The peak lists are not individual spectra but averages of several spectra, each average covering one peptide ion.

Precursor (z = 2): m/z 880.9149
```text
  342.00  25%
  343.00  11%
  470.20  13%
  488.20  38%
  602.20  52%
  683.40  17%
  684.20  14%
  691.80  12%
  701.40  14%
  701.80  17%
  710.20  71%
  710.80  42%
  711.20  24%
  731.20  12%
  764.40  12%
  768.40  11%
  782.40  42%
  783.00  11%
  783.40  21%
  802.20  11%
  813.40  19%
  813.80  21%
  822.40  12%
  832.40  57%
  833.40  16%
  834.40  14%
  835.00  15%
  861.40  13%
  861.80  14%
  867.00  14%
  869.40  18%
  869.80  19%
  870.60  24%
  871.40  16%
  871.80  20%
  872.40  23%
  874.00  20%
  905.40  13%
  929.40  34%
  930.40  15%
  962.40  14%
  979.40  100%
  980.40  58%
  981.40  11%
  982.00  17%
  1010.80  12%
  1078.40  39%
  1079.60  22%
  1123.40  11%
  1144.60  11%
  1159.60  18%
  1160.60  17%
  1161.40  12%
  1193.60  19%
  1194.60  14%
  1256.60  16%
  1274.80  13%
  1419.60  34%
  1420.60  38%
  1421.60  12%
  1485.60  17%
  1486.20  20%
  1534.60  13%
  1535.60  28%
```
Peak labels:
488.20 y4
602.20 y5
731.20 y6
832.40 y7
979.40 y8
1078.40 y9
1193.60 y10
1419.60 y12
710.20 y12^2
1534.60 y13
683.40 b6
782.40 b7
929.40 b8
1159.60 b10
1485.60 b13
470.20 y4-18
962.40 y8-17
764.40 b7-18
1256.60 b11-17
833.40 y7+i
930.40 b8+i
980.40 y8+i
1079.60 y9+i
1194.60 y10+i
1420.60 y12+i
Proposed sequence: LLDPEDVFTENPDEK (prob. 0.99)
Chemical formula: C77H117N17O30
Share of listed intensity explained: 54%
Bond coverage: 10 of 14

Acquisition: This one is from Danio rerio. Spectra were acquired by CID fragmentation. Fragment masses are of low resolution, good to about 0.5 m/z.